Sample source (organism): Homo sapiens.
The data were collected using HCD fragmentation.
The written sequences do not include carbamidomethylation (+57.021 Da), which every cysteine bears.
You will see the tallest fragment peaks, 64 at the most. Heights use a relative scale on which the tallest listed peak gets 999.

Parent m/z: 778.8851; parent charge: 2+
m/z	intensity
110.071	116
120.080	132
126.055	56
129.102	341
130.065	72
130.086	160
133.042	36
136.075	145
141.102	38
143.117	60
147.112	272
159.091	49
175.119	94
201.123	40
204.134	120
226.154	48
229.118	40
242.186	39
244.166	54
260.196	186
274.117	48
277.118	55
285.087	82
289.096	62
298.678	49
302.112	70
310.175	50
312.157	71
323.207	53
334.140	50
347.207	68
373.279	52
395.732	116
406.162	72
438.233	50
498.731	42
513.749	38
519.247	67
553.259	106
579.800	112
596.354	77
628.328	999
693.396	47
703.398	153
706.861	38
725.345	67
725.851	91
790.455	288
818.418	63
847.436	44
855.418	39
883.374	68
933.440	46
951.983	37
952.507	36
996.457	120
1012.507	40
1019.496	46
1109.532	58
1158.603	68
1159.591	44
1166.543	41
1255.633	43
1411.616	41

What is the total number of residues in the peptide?
A total of 14 residues.

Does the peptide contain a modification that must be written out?
Yes, it bears deamidation on N7.

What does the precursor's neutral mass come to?
(m/z − 1.00728) × 2 = 1555.756 Da.

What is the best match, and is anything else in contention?
WDPPKDN(deam)GGSEILK
P(correct): 99%

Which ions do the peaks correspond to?
147.112: y1 | 260.196: y2 | 373.279: y3 | 703.398: y7 | 818.418: y8 | 933.440: y9 | 1158.603: y11 | 579.800: y11^2 | 1255.633: y12 | 628.328: y12^2 | 302.112: b2 | 129.102: y1-H2O | 130.086: y1-NH3 | 242.186: y2-H2O | 274.117: a2 | 323.207: internal PPK | 438.233: internal DPPK | 553.259: internal PPKDN(deam) | 159.091: Imm-W

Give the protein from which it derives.
Fibronectin type III domain-containing protein 3B (FNDC3B, Q53EP0), residues 593 to 606.

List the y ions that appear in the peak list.
y1, y2, y3, y7, y8, y9, y11 and y12.

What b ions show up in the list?
b2.